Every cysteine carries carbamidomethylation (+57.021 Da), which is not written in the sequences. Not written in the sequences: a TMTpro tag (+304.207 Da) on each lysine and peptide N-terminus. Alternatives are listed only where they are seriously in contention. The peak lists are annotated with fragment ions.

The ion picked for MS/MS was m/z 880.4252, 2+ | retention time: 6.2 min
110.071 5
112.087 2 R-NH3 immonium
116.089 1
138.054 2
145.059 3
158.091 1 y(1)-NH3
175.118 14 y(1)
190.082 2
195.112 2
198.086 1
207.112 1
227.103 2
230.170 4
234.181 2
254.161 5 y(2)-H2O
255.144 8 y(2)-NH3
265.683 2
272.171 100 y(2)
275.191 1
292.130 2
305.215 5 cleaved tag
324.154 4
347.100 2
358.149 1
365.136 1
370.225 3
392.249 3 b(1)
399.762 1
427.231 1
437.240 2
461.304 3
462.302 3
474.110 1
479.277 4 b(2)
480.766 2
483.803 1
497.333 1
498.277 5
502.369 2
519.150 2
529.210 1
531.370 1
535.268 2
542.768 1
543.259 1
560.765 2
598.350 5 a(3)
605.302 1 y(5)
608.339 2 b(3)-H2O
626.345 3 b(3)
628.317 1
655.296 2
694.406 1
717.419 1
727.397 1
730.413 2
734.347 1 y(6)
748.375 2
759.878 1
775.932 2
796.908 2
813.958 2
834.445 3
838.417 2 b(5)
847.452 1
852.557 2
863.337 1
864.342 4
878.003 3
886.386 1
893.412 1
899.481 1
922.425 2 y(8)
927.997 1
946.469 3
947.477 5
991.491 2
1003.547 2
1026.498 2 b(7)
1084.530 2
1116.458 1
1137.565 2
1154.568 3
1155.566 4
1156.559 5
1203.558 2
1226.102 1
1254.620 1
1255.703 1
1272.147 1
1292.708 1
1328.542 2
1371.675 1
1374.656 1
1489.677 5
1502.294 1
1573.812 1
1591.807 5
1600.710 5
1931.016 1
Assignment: SSFPDSTEAFDPR
How sure: 0.99
Not ruled out: n/a
Modifications: only the fixed ones
Calculated monoisotopic mass: 1758.8385 Da
Precursor error: -1.5 ppm
Backbone bonds with an ion: 8 of 12
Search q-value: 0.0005
Organism: Homo sapiens

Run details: The sample was obtained from Homo sapiens. Conditions of this sample: run type: fraction series; material: spinal cord tissue; extract: high-pH reversed-phase peptide fraction; fraction: 49. Digestion was done with trypsin. MS instrument: Orbitrap Astral | fragmentation: HCD.